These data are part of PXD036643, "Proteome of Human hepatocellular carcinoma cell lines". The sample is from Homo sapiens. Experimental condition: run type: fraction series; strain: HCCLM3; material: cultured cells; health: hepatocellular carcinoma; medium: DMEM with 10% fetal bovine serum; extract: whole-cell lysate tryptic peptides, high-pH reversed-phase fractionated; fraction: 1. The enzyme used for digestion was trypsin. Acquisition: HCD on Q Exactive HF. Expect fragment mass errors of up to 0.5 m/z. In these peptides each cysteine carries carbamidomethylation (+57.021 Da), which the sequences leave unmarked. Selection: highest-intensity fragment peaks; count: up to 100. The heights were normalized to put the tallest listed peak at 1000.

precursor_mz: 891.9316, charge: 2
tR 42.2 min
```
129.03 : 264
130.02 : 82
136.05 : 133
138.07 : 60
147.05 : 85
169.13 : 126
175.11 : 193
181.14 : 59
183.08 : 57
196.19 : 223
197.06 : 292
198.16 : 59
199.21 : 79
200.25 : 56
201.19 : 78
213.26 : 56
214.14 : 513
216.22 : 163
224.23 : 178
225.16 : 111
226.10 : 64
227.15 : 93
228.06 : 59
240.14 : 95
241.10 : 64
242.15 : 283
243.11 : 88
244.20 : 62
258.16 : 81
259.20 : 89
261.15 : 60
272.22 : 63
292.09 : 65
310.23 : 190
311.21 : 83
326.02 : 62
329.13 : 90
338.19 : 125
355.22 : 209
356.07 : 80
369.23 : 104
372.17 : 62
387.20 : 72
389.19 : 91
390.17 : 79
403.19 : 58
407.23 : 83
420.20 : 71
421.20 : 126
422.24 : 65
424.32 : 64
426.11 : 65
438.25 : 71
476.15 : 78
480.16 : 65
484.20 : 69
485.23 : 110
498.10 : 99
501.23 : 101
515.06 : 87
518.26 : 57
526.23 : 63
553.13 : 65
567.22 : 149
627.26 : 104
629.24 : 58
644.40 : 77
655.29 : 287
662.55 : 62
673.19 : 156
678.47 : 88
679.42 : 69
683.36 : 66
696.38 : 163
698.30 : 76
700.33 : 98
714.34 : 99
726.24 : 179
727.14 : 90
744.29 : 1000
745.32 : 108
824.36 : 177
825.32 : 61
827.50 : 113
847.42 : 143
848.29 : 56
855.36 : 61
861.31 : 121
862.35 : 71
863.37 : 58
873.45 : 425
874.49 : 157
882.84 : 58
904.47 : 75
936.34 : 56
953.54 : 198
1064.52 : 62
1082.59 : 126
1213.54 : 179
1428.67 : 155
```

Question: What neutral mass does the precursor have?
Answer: Evaluating 2 × (m/z − 1.00728) gives 1781.849 Da.

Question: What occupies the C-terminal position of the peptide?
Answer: Lysine [K].

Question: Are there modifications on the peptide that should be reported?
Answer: Modifications to report: none.

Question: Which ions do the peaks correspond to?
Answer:
mz,ion
147.05,y(1)
310.23,y(2)
438.25,y(3)
567.22,y(4)
696.38,y(5)
824.36,y(6)
953.54,y(7)
1082.59,y(8)
1213.54,y(9)
1428.67,y(11)
242.15,b(2)
355.22,b(3)
129.03,y(1)-H2O
292.09,y(2)-H2O
420.20,y(3)-H2O
421.20,y(3)-NH3
1064.52,y(8)-H2O
224.23,b(2)-H2O
338.19,b(3)-NH3
424.32,b(4)-H2O
683.36,b(6)-H2O
214.14,a(2)
136.05,Y immonium
825.32,y(6) isotope

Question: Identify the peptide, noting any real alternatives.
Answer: QLLSQMEEKEEQYK (prob. 0.99)

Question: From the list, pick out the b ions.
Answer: b2 and b3.

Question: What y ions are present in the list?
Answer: y1, y2, y3, y4, y5, y6, y7, y8, y9 and y11.